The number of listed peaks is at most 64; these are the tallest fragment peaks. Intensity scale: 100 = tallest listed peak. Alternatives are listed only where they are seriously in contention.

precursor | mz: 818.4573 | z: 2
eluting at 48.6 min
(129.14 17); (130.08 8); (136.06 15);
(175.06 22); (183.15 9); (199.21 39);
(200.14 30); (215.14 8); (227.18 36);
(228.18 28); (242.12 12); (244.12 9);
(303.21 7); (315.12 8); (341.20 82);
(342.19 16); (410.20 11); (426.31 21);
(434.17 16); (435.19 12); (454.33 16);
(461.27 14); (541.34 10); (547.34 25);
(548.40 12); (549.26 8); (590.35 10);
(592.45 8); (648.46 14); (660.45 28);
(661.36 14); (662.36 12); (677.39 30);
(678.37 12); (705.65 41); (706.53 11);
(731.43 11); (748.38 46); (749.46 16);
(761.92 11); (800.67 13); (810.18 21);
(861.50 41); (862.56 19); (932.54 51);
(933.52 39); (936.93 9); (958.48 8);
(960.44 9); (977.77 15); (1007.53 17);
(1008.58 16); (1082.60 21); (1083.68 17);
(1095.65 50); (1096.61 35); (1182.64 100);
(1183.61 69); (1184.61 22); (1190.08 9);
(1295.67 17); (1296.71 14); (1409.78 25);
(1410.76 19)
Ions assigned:
y1 +R 175.06
y2 +K 303.21
y4 +AS 461.27
y5 +E 590.35
y6 +S 677.39
y7 +A 748.38
y8 +L 861.50
y9 +A 932.54
y10 +Y 1095.65
y11 +S 1182.64
y12 +I 1295.67
y12(2+) 648.46
y13 +N 1409.78
y13(2+) 705.65
y14(2+) +I 761.92
b2 +II 227.18
b3 +N 341.20
b4 +I 454.33
b5 +S 541.34
a2 199.21
a4 426.31
y7-17 or b14(2+) 731.43
immonium Y 136.06
y6 M+1 678.37
y7 M+1 749.46
y8 M+1 862.56
y10 M+1 1096.61
y11 M+1 1183.61
y12 M+1 1296.71
y13 M+1 1410.76
Proposed sequence: IINISYALASEASKR (prob. 99%)
Mods: none; Molecular formula: C72H122N20O23; Monoisotopic mass: 1634.8992 Da; Error: +0.5 ppm; Intensity explained: 63%; Bond coverage: 13 of 14; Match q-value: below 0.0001; Measured neutral mass: 1634.900 Da; Residues the ladder does not order: A12-S13

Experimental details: Taxonomy: Mus musculus. Sample conditions: strain: TX1072 female embryonic stem cell line or derived clone; material: embryonic stem cell nuclear extract; extract: anti-FLAG immunoprecipitation, on-bead digest. The proteins were cleaved with trypsin. MS2 spectra: HCD, acquired on Orbitrap Fusion. Fragment masses are of low resolution, good to about 0.5 m/z.